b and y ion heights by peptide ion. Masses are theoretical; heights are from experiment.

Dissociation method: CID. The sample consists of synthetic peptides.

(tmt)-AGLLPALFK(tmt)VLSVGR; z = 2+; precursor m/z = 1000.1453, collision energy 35
301.207;4.0 "b1", 358.229;15.0 "b2", 418.241;3.0 "y4", 471.313;38.0 "b3"
531.325;2.0 "y5", 584.397;40.0 "b4", 624.406;1.0 "y9++", 630.393;3.0 "y6"
681.450;1.0 "b5", 685.452;2.0 "b9++", 708.450;16.0 "y11++", 734.986;4.0 "b10++"
752.487;5.0 "b6", 764.992;6.0 "y12++", 791.528;5.0 "b11++", 821.534;1.0 "y13++"
835.044;3.0 "b12++", 850.045;6.0 "y14++", 865.571;6.0 "b7", 884.579;5.0 "b13++"
913.089;5.0 "b14++", 987.651;3.0 "y7", 1012.639;2.0 "b8", 1134.720;9.0 "y8"
1247.804;5.0 "y9", 1318.841;4.0 "y10", 1369.897;4.0 "b9", 1415.894;100.0 "y11"
1468.966;3.0 "b10", 1528.978;17.0 "y12", 1582.050;4.0 "b11", 1642.062;3.0 "y13"
1669.082;1.0 "b12", 1699.083;9.0 "y14", 1768.150;1.0 "b13", 1825.172;3.0 "b14"

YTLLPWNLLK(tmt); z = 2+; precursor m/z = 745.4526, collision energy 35
376.276;12.0 "y1", 378.202;7.0 "b3", 489.360;15.0 "y2", 491.286;13.0 "b4"
500.313;26.0 "y6++", 556.855;7.0 "y7++", 588.339;2.0 "b5", 602.444;6.0 "y3"
613.397;3.0 "y8++", 716.487;17.0 "y4", 774.419;1.0 "b6", 888.461;2.0 "b7"
902.566;3.0 "y5", 999.619;100.0 "y6", 1001.545;6.0 "b8", 1112.703;3.0 "y7"
1114.630;3.0 "b9", 1225.787;1.0 "y8"

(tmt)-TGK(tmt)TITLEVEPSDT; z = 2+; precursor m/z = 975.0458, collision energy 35
419.177;8.0 "y4", 548.220;1.0 "y5", 587.384;7.0 "b7++", 647.288;2.0 "y6"
651.905;28.0 "b8++", 701.440;29.0 "b9++", 745.497;5.0 "b3", 765.961;100.0 "b10++"
776.331;1.0 "y7", 781.430;2.0 "y12++", 809.940;2.0 "y13++", 814.487;9.0 "b11++"
846.545;3.0 "b4", 858.003;7.0 "b12++", 889.415;1.0 "y8", 915.517;75.0 "b13++"
959.629;5.0 "b5", 1060.677;4.0 "b6", 1173.761;6.0 "b7", 1302.803;7.0 "b8"
1401.872;10.0 "b9", 1530.914;21.0 "b10"

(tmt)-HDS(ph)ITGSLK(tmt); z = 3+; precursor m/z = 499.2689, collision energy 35
245.184;1.0 "y2++", 288.700;2.0 "y3++", 317.210;1.0 "y4++", 325.131;2.0 "b3++"
367.229;2.0 "b1", 367.734;8.0 "y5++", 376.276;52.0 "y1", 424.276;9.0 "y6++"
432.197;15.0 "b5++", 460.707;100.0 "b6++", 482.256;6.0 "b2", 489.360;22.0 "y2"
504.223;1.0 "b7++", 507.775;1.0 "y7++", 560.766;6.0 "b8++", 576.392;12.0 "y3"
633.413;28.0 "y4", 649.254;4.0 "b3", 734.461;7.0 "y5", 762.339;2.0 "b4"

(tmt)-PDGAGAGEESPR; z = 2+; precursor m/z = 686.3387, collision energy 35
272.172;4.0 "y2", 359.204;19.0 "y3", 373.177;4.0 "y7++", 442.250;88.0 "b2"
488.246;25.0 "y4", 499.271;11.0 "b3", 523.231;1.0 "y11++", 570.308;13.0 "b4"
617.289;3.0 "y5", 627.330;12.0 "b5", 674.310;6.0 "y6", 698.367;8.0 "b6"
745.348;5.0 "y7", 755.389;6.0 "b7", 802.369;11.0 "y8", 873.406;6.0 "y9"
884.431;32.0 "b8", 930.428;100.0 "y10", 1013.474;34.0 "b9", 1045.454;3.0 "y11"
1100.506;14.0 "b10", 1197.558;6.0 "b11"

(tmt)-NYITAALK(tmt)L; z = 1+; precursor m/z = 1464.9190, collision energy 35
489.360;28.0 "y2", 507.276;30.0 "b2", 602.444;25.0 "y3", 620.361;42.0 "b3"
673.481;35.0 "y4", 721.408;49.0 "b4", 744.518;18.0 "y5", 792.445;62.0 "b5"
845.566;48.0 "y6", 863.482;100.0 "b6", 958.650;10.0 "y7", 976.567;65.0 "b7"
1121.713;13.0 "y8", 1333.824;68.0 "b8"

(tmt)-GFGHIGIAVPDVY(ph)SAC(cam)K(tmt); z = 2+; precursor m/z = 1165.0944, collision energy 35
376.276;8.0 "y1", 434.260;2.0 "b2", 491.282;3.0 "b3", 536.306;5.0 "y2"
607.344;3.0 "y3", 628.340;18.0 "b4", 694.376;3.0 "y4", 741.424;18.0 "b5"
766.375;1.0 "y11++", 798.446;12.0 "b6", 861.926;1.0 "b14++", 911.530;28.0 "b7"
919.957;3.0 "y14++", 937.405;8.0 "y5", 948.468;2.0 "y15++", 977.460;2.0 "b16++"
982.567;38.0 "b8", 1022.002;2.0 "y16++", 1036.474;27.0 "y6", 1081.636;100.0 "b9"
1151.500;6.0 "y7", 1248.553;94.0 "y8", 1293.715;20.0 "b11", 1347.622;16.0 "y9"
1392.784;4.0 "b12", 1418.659;23.0 "y10", 1531.743;4.0 "y11", 1588.764;17.0 "y12"
1635.813;2.0 "b13", 1701.848;5.0 "y13", 1793.882;2.0 "b15", 1838.907;2.0 "y14"
1895.929;2.0 "y15", 1953.913;2.0 "b16"

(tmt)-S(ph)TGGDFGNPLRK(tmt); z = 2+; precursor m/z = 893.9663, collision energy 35
376.276;17.0 "y1", 397.169;6.0 "b1", 457.293;1.0 "y6++", 498.216;1.0 "b2"
530.827;25.0 "y7++", 532.377;8.0 "y2", 555.238;2.0 "b3", 588.340;4.0 "y8++"
612.259;3.0 "b4", 616.851;3.0 "y9++", 645.461;11.0 "y3", 695.886;20.0 "y11++"
706.332;21.0 "b11++", 727.286;52.0 "b5", 742.514;21.0 "y4", 856.557;7.0 "y5"
874.355;4.0 "b6", 913.578;4.0 "y6", 931.376;3.0 "b7", 1045.419;10.0 "b8"
1060.646;100.0 "y7", 1175.673;2.0 "y8", 1289.716;9.0 "y10", 1390.764;11.0 "y11"
1411.657;8.0 "b11"

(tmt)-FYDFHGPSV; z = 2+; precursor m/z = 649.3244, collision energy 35
205.118;4.0 "y2", 248.629;3.0 "y5++", 302.171;22.0 "y3", 322.164;1.0 "y6++"
359.193;38.0 "y4", 377.239;8.0 "b1", 461.209;4.0 "y8++", 470.232;13.0 "b5++"
496.251;14.0 "y5", 498.742;44.0 "b6++", 540.302;12.0 "b2", 547.269;23.0 "b7++"
590.785;47.0 "b8++", 643.320;8.0 "y6", 655.329;89.0 "b3", 758.347;3.0 "y7"
802.397;50.0 "b4", 921.410;7.0 "y8", 939.456;100.0 "b5", 996.478;57.0 "b6"

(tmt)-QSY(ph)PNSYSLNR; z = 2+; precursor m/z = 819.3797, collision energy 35
289.162;8.0 "y2", 358.229;62.0 "b1", 402.246;13.0 "y3", 427.212;13.0 "y7++"
445.261;19.0 "b2", 489.278;45.0 "y4", 652.341;29.0 "y5", 688.290;23.0 "b3"
739.373;29.0 "y6", 785.343;4.0 "b4", 853.416;3.0 "y7", 899.386;31.0 "b5"
950.469;100.0 "y8", 986.418;7.0 "b6", 1149.482;10.0 "b7", 1193.499;15.0 "y9"
1236.514;3.0 "b8", 1280.531;77.0 "y10", 1349.598;6.0 "b9", 1463.641;33.0 "b10"

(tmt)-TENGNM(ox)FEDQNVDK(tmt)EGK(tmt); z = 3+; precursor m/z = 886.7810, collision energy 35
433.297;18.2 "y2", 460.260;100.0 "b2", 688.401;63.6 "y8++", 745.368;18.2 "b5"
1034.625;9.1 "y5", 1113.523;18.2 "b15++", 1283.541;18.2 "b9"

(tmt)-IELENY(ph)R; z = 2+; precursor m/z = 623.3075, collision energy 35
331.121;1.0 "y4++", 343.254;38.0 "b1", 418.149;10.0 "y2", 452.184;4.0 "y6++"
472.297;83.0 "b2", 532.192;68.0 "y3", 585.381;40.0 "b3", 661.234;4.0 "y4"
714.424;100.0 "b4", 774.318;77.0 "y5", 828.466;38.0 "b5", 903.361;23.0 "y6"
1071.496;31.0 "b6"

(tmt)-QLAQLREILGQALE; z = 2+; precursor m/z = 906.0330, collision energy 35
358.229;10.0 "b1", 471.313;8.0 "b2", 517.262;1.0 "y5", 534.822;8.0 "b7++"
542.350;6.0 "b3", 591.364;7.0 "b8++", 630.346;2.0 "y6", 647.906;11.0 "b9++"
670.409;10.0 "b4", 676.417;6.0 "b10++", 740.446;100.0 "b11++", 775.964;78.0 "b12++"
783.493;7.0 "b5", 832.506;78.0 "b13++", 939.594;3.0 "b6", 1028.573;7.0 "y9"
1068.636;5.0 "b7", 1141.658;6.0 "y10", 1181.720;8.0 "b8", 1269.716;5.0 "y11"
1294.804;13.0 "b9", 1340.753;11.0 "y12", 1351.826;5.0 "b10", 1453.837;10.0 "y13"
1479.885;3.0 "b11", 1550.922;2.0 "b12"

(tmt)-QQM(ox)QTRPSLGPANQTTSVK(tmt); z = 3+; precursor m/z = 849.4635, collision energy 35
376.276;2.0 "y1", 658.353;1.0 "b9++", 663.424;1.0 "y4", 764.472;2.0 "y5"
827.930;100.0 "b13++"